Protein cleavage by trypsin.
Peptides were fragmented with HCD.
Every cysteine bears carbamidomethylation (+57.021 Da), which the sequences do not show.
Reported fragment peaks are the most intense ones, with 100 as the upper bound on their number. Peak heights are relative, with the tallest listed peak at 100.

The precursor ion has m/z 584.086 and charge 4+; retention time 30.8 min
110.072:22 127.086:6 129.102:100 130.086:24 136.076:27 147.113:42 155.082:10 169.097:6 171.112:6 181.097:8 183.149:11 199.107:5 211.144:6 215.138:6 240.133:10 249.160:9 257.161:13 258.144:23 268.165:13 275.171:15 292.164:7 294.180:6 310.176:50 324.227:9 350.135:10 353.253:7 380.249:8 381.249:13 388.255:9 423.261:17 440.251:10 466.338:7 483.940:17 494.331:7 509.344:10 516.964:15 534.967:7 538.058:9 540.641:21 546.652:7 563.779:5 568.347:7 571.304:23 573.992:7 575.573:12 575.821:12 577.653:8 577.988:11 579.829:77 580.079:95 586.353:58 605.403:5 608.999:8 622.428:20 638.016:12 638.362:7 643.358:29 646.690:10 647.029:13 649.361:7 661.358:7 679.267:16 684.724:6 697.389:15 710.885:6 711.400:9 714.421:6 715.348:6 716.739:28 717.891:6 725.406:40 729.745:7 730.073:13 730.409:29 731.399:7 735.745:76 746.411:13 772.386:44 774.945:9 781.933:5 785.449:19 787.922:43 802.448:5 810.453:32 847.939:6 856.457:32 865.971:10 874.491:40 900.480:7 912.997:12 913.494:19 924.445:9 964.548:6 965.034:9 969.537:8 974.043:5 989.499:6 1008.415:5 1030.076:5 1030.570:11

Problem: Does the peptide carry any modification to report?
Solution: The answer is no.

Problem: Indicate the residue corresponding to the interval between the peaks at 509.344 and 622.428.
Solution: The observed gap, 113.084, agrees with the residue mass of leucine or isoleucine (L/I), 113.084.

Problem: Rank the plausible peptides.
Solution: KGPILLHDNARPHVAQPTLQK
ID confidence: almost certain

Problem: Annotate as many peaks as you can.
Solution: imm. H 110.072, internal GP-CO 127.086, y1-H2O 129.102, y1-NH3 130.086, y1 147.113, internal GP 155.082, b2-NH3 169.097, internal VA 171.112, internal PT-H2O 181.097, internal PI-CO 183.149, internal PT 199.107, internal PI 211.144, internal TL 215.138, y2-H2O 257.161, y2-NH3 258.144, internal GPI 268.165, y2 275.171, internal PIL 324.227, b7^2+ 380.249, internal GPIL 381.249, y3 388.255, internal QPTL 440.251, b13^3+ 483.940, b5 509.344, b14^3+ 516.964, b15^3+ 540.641, y5-H2O 568.347, y15^3+ 571.304, parent-NH3^4+ 579.829, parent-NH3^4+ isotope 580.079, y5 586.353, b6-NH3 605.403, y16^3+ 608.999, b6 622.428, y17^3+ 646.690, y17^3+ isotope 647.029, b18^3+ 649.361, y6-NH3 697.389, y6 714.421, y19^3+ 716.739, b13^2+ 725.406, b20^3+ 729.745, b20^3+ isotope 730.073, y13^2+ 730.409, y20^3+ 735.745, b14^2+ 774.945, y7 785.449, y14^2+ 787.922, b15^2+ 810.453, y15-NH3^2+ 847.939, y15^2+ 856.457, b16-NH3^2+ 865.971, b16^2+ 874.491, y16^2+ 912.997, y16^2+ isotope 913.494, b18-NH3^2+ 965.034, y17^2+ 969.537, b19^2+ 1030.076, b19^2+ isotope 1030.570

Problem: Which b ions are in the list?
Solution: b5, b6, b7, b13, b14, b15, b16, b18, b19 and b20.